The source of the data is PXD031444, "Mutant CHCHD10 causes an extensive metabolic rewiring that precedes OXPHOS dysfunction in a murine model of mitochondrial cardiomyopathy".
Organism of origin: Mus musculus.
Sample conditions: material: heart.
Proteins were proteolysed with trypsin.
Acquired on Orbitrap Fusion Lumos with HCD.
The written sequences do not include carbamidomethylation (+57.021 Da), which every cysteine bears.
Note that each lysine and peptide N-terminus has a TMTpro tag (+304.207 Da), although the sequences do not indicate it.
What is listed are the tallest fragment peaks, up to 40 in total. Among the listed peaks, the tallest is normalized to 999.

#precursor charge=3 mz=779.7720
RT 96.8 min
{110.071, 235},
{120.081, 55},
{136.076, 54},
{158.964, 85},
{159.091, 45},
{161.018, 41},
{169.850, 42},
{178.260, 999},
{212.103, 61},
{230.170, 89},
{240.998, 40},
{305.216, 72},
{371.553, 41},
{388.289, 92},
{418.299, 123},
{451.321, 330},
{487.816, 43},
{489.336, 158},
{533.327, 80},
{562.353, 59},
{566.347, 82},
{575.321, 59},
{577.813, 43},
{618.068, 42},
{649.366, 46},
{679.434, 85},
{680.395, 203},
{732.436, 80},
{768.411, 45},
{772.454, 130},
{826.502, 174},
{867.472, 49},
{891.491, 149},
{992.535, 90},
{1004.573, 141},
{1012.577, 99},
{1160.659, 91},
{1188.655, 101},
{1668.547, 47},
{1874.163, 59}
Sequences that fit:
1. IAPADYGPVHWFLDK (prob. 0.99)
Modified residues: only the fixed ones
Molecular formula: C100[13C]14H167N21[15N]4O27
Monoisotopic mass: 2336.2814 Da
Precursor error: +5.4 ppm
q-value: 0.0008
Fragment ions: y1 at 451.321 | y2 at 566.347 | y3 at 679.434 | y4 at 826.502 | y5 at 1012.577 | y6(2+) at 575.321 | b1 at 418.299 | b2 at 489.336 | b5 at 772.454 | b7 at 992.535 | b9 at 1188.655 | a9 at 1160.659 | H immonium at 110.071 | F immonium at 120.081 | Y immonium at 136.076 | W immonium at 159.091 | tag ion at 305.216